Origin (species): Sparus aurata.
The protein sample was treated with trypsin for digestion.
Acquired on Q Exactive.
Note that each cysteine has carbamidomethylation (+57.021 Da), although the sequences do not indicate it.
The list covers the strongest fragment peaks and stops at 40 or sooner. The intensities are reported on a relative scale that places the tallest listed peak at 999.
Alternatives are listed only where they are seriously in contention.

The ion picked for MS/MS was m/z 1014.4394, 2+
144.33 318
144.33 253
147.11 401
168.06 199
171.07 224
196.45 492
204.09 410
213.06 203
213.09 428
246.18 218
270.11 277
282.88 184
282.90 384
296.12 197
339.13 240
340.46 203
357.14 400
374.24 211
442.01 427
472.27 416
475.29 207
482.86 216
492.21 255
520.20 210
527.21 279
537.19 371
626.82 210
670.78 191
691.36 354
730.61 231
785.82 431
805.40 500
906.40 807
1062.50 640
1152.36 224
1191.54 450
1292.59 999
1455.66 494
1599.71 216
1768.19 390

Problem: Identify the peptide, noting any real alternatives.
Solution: ESPDGSYTEEQNSETQVK
Confidence: confident

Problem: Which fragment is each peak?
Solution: 147.11 is y1, 246.18 is y2, 374.24 is y3, 475.29 is y4, 691.36 is y6, 805.40 is y7, 1062.50 is y9, 1191.54 is y10, 1292.59 is y11, 1455.66 is y12, 1599.71 is y14, 906.40 is y16++, 296.12 is b3-H2O, 213.09 is internal PD, 270.11 is internal PDG, 357.14 is internal SPDG, 520.20 is internal PDGSY

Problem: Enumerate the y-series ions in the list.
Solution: y1, y2, y3, y4, y6, y7, y9, y10, y11, y12, y14 and y16.